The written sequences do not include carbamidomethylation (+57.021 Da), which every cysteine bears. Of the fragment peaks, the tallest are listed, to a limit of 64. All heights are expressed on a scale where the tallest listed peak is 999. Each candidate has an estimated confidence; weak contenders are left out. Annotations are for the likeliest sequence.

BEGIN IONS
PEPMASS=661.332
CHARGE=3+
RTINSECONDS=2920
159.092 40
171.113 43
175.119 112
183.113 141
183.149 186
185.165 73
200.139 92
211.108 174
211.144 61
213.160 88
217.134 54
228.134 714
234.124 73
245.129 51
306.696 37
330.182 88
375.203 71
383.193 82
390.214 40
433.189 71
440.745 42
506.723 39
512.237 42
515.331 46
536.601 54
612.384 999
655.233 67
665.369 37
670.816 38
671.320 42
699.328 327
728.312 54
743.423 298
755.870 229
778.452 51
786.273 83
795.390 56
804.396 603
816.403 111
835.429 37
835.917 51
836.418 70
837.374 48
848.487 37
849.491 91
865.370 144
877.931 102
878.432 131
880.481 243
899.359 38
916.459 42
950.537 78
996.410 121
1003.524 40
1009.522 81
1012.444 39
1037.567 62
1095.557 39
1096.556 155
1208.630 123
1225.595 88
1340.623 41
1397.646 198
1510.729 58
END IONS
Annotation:
- 175.12: y1
- 880.48: y8
- 440.75: y8^2+
- 1009.52: y9
- 1096.56: y10
- 1225.60: y11
- 1340.62: y12
- 670.82: y12^2+
- 1397.65: y13
- 699.33: y13^2+
- 1510.73: y14
- 755.87: y14^2+
- 804.40: y15^2+
- 536.60: y15^3+
- 877.93: y16^2+
- 228.13: b2
- 375.20: b3
- 795.39: y15-18^2+
- 211.11: b2-17
- 200.14: a2
- 171.11: internal IG
- 183.15: internal PI-28
- 185.17: internal VI-28
- 211.14: internal PI
- 213.16: internal VI
- 217.13: internal FP-28
- 245.13: internal FP
- 383.19: internal PIGD
- 512.24: internal PIGDE
- 671.32: y12^2+ isotope
- 878.43: y16^2+ isotope
Top candidate: LNFPIGDESEN[Ammonia-loss]MPAPVIR - 35%
Measured neutral mass: 1980.974 Da

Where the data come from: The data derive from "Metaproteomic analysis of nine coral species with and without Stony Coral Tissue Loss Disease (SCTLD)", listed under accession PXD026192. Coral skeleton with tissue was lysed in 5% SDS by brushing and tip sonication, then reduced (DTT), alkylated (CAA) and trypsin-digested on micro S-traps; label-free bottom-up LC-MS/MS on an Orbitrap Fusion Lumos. Sample details: organism: Dichocoenia stokesii; material: coral nubbin (tissue with skeleton). Protease: trypsin. What were the spectra measured on? Orbitrap Fusion Lumos.